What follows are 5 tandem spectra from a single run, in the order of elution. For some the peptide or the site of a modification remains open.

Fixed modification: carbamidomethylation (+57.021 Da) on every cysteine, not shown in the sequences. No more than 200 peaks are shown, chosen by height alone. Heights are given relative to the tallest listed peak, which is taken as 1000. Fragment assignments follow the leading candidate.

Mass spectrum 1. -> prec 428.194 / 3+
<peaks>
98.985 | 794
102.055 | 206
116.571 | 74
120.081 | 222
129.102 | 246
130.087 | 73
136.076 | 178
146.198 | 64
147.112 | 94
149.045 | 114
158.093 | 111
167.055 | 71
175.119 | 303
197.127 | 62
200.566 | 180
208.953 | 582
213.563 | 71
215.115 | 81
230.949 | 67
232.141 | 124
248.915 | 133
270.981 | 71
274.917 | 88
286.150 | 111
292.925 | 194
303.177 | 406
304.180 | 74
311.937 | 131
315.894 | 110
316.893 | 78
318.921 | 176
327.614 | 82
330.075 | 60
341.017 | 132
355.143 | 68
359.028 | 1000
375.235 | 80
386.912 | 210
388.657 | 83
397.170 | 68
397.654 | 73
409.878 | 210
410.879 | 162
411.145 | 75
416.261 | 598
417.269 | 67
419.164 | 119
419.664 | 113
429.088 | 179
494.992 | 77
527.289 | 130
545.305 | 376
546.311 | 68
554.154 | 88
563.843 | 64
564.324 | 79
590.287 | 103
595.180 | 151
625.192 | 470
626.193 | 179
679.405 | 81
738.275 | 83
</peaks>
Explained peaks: imm E at 102.055, y1-NH3 at 158.093, y1 at 175.119, y2-NH3 at 215.115, y2 at 232.141, y3-NH3 at 286.150, y3 at 303.177, y3 13C at 304.180, y4 at 416.261, y4 13C at 417.269, y5-H2O at 527.289, y5 at 545.305, y5 13C at 546.311, b4 at 554.154, b5 at 625.192, b5 13C at 626.193, b6 at 738.275
Best candidate: SRQEALEIAGR + an iron(III) ion in place of three protons (+52.911 Da) (site open) [90%]

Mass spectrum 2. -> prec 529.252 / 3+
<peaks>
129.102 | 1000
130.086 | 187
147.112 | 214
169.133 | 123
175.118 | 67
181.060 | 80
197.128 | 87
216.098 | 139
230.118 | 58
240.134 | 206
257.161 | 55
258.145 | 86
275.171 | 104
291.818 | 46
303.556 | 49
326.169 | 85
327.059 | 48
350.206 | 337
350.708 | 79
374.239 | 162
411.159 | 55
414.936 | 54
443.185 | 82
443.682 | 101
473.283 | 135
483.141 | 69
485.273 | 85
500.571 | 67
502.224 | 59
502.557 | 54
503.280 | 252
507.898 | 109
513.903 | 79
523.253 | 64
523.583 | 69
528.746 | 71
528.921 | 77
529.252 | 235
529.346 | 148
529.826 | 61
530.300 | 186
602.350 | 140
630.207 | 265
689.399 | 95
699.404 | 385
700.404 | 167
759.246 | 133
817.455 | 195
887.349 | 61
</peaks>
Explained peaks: y1-H2O at 129.102, y1-NH3 at 130.086, y1 at 147.112, int. PV-CO at 169.133, int. PV at 197.128, b2 at 216.098, y2-H2O at 257.161, y2-NH3 at 258.145, y2 at 275.171, int. PVE at 326.169, y6++ at 350.206, y6++ 13C at 350.708, y3 at 374.239, b4 at 483.141, y4-H2O at 485.273, y4 at 503.280, precursor-H2O+++ at 523.253, precursor-H2O+++ 13C at 523.583, precursor+++ at 529.252, y5 at 602.350, b5 at 630.207, y6 at 699.404, y6 13C at 700.404, b6 at 759.246, b7 at 887.349
Best candidate: SQQDFEKPVEVQK with an aluminium ion in place of three protons (+23.958 Da) (unlocalised) [90%]

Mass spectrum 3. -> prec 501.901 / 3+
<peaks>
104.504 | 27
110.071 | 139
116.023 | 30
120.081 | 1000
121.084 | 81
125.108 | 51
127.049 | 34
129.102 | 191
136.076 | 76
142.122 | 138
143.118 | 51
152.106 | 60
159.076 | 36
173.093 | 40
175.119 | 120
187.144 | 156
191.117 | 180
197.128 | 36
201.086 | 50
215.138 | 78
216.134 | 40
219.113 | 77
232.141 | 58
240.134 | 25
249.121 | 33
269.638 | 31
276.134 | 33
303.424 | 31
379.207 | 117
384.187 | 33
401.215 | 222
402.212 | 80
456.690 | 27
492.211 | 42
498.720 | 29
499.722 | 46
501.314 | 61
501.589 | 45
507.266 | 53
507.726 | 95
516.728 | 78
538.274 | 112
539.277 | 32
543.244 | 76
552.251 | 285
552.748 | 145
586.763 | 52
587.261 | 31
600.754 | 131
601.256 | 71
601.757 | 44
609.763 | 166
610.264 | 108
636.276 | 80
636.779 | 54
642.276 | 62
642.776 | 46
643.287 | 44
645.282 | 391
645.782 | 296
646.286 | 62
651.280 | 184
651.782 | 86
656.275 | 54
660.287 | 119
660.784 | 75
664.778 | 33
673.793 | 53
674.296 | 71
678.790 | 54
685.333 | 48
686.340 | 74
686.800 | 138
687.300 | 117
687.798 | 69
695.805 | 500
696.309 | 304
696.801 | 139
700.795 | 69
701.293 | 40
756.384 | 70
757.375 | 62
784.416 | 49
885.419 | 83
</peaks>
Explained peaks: -
Best candidate: none found

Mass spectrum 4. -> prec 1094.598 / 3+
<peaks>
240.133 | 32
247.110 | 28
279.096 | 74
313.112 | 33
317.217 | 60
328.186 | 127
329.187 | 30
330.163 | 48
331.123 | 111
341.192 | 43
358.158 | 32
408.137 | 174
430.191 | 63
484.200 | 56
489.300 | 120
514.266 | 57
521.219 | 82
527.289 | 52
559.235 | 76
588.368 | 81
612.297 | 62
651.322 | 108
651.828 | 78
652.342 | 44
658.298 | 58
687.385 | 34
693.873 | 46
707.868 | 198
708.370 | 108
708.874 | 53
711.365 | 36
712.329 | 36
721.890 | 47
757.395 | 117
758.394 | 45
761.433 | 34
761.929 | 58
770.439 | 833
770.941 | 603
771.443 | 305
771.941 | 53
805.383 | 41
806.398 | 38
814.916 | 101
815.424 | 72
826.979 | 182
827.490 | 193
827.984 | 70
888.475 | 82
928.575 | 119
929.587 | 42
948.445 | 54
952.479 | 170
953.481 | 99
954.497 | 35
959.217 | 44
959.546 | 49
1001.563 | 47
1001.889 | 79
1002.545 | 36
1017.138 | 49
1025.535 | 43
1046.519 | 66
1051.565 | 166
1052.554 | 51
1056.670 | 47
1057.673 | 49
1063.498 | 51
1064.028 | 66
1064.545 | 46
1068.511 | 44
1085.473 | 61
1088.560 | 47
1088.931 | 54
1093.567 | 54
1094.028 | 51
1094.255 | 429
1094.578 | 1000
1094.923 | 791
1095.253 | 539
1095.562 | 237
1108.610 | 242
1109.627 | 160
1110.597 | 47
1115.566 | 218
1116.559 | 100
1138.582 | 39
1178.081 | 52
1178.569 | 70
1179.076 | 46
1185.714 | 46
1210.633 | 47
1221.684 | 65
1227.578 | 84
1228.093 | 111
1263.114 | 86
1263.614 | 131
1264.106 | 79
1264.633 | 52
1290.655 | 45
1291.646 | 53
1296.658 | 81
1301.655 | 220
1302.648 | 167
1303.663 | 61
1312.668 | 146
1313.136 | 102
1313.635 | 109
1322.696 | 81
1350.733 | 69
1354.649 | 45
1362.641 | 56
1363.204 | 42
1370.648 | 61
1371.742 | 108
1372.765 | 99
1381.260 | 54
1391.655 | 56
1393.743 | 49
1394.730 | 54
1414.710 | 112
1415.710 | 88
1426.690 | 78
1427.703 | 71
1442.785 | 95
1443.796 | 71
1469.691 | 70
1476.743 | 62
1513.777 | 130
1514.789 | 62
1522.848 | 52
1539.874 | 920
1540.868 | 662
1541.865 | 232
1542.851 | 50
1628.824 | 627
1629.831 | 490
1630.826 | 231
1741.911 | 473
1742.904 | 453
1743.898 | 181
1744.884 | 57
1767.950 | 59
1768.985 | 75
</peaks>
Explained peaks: b2 at 279.096, int. LVD at 328.186, int. LVD 13C at 329.187, int. DEL at 358.158, b3 at 408.137, int. PAGEE at 484.200, y5 at 489.300, int. WLVD at 514.266, b4 at 521.219, y6 at 588.368, int. PAGEEK at 612.297, b10++ at 651.322, b10++ 13C at 651.828, b11++ at 707.868, b11++ 13C at 708.370, b11++ 13C2 at 708.874, b12++ at 757.395, y15-H2O++ at 761.433, y15-NH3++ at 761.929, y15++ at 770.439, y15++ 13C at 770.941, y15++ 13C2 at 771.443, y15++ 13C3 at 771.941, b13-NH3++ at 806.398, b13++ at 814.916, b13++ 13C at 815.424, y16++ at 826.979, y9 at 928.575, y9 13C at 929.587, y27+++ at 1001.563, y27+++ 13C at 1001.889, y10 at 1056.670, y10 13C at 1057.673, precursor+++ at 1094.255, b9 at 1115.566, y11 at 1185.714, b22++ at 1290.655, b10 at 1301.655, b10 13C at 1302.648, b11 at 1414.710, b11 13C at 1415.710, b12 at 1513.777, b12 13C at 1514.789, y15-NH3 at 1522.848, y15 at 1539.874, y15 13C at 1540.868, y15 13C2 at 1541.865, b13 at 1628.824, b13 13C at 1629.831, b13 13C2 at 1630.826, b14 at 1741.911, b14 13C at 1742.904, b14 13C2 at 1743.898
Best candidate: YDELPVRELWLVDIPAGEEKLNIVGTLAK isolated at M+1 [99%]

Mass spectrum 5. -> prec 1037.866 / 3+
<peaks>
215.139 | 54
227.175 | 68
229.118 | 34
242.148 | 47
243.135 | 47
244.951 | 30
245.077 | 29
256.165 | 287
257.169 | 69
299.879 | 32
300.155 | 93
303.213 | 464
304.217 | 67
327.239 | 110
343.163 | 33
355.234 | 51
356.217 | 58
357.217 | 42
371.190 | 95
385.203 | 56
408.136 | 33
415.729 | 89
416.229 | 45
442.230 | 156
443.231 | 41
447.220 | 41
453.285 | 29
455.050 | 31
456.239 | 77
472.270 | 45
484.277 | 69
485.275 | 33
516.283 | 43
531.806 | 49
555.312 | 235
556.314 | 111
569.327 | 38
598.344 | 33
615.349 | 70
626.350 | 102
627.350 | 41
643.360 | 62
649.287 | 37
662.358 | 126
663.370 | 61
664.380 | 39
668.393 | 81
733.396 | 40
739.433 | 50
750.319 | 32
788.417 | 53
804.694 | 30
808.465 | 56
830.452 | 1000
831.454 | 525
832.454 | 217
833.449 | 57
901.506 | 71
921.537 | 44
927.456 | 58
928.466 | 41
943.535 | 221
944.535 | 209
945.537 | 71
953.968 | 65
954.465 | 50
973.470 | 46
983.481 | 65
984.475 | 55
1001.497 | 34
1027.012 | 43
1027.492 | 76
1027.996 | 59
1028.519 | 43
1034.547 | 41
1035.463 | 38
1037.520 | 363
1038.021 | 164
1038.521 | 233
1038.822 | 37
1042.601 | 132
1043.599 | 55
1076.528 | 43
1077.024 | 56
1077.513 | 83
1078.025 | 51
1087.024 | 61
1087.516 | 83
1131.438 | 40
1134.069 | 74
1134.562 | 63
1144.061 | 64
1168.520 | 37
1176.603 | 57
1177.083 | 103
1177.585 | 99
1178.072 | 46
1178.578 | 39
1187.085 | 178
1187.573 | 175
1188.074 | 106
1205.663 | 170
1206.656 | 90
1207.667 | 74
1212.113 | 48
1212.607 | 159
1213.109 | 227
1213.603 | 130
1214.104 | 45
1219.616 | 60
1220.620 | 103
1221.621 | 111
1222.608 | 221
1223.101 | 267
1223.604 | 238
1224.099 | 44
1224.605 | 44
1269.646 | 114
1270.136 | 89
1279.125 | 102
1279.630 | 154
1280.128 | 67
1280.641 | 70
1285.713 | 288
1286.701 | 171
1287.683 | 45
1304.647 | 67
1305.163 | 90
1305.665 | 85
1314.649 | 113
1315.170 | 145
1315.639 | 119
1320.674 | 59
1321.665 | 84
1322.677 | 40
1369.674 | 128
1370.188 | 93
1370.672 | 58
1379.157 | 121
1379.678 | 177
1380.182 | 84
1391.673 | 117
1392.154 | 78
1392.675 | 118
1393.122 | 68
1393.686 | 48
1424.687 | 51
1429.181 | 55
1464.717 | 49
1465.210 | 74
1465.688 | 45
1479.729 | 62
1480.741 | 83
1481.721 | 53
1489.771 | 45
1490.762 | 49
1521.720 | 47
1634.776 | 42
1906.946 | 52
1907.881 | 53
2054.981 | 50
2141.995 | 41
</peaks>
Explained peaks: int. EL-CO at 215.139, int. VE at 229.118, int. AAV at 242.148, int. EL at 243.135, b3 at 256.165, b3 13C at 257.169, int. AVE at 300.155, y2 at 303.213, y2 13C at 304.217, a4 at 327.239, b4 at 355.234, int. AAVE at 371.190, y7++ at 415.729, y7++ 13C at 416.229, y8++ at 472.270, b5 at 484.277, b6 at 555.312, b6 13C at 556.314, y5 at 662.358, b7 at 668.393, y6 at 733.396, b8 at 739.433, y7 at 830.452, y7 13C at 831.454, y7 13C2 at 832.454, b10-H2O at 921.537, y8 at 943.535, y8 13C at 944.535, y8 13C2 at 945.537, y9 at 1042.601, y9 13C at 1043.599, y19++ at 1087.024, y19++ 13C at 1087.516, y21-H2O++ at 1178.072, y21-H2O++ 13C at 1178.578, y21++ at 1187.085, y10 at 1205.663, y10 13C at 1206.656, y10 13C2 at 1207.667, y22++ at 1222.608, y22++ 13C at 1223.101, y22++ 13C2 at 1223.604, y22++ 13C3 at 1224.099, y24++ at 1314.649, y28-H2O++ at 1490.762
Best candidate: IAAVEAIASLVSDEELSADYVIPAPFDKR with a sodium ion in place of a proton (+21.982 Da); the site is not settled [90%]

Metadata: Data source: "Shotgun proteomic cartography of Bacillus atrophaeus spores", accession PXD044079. Source species: Bacillus atrophaeus ATCC 9372. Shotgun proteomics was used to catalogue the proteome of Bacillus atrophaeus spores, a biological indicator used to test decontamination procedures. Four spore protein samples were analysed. Sample conditions: strain: ATCC 9372; material: spores; extract: SDS-PAGE single band, trypsin digest. Proteins were subjected to digestion with trypsin. The experiment used Q Exactive HF as its mass spectrometer.